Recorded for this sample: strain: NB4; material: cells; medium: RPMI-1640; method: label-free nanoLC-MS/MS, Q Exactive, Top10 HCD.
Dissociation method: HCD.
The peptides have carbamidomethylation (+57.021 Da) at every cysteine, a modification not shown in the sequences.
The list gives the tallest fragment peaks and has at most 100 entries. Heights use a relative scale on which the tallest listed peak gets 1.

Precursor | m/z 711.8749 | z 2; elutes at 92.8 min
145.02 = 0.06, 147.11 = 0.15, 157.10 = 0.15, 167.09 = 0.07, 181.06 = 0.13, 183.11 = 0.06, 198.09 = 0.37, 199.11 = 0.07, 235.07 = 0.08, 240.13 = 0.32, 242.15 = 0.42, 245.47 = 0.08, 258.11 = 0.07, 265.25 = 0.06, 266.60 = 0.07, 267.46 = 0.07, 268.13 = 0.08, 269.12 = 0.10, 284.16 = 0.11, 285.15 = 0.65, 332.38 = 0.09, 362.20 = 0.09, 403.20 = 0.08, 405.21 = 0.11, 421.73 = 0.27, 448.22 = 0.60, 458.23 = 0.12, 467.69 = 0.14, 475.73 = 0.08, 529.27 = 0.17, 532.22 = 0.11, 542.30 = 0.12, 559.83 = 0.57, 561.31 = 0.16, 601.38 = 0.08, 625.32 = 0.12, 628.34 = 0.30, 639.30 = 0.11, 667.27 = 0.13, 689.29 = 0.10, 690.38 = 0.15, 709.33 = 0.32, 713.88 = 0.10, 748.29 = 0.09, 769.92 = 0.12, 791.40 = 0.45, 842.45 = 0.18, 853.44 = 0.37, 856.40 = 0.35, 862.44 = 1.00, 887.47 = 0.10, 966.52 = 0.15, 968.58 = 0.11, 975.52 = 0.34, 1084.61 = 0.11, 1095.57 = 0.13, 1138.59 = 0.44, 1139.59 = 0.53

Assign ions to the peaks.
147.11: y1+ +K; 458.23: y4+ +SSH; 529.27: y5+ +A; 628.34: y6+ +V; 791.40: y7+ +Y; 862.44: y8+ +A; 975.52: y9+ +L; 1138.59: y10+ +Y; 157.10: b1+ +[+43.0058]-I; 285.15: b2+ +Q; 448.22: b3+ +Y; 561.31: b4+ +L; 1139.59: b10+; 625.32: y11-NH3++; 268.13: b2-NH3+; 405.21: internal-QYL

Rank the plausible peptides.
[+43.0058]-IQYLAYVASSHK [0.99]

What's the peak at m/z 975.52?
You are looking at y9+ at m/z 975.52, which corresponds to the last 9 residues (LAYVASSHK), charge 1+.

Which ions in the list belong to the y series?
y1, y4, y5, y6, y7, y8, y9 and y10.

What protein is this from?
Myosin-9 (MYH9, P35579), residues 188 to 199.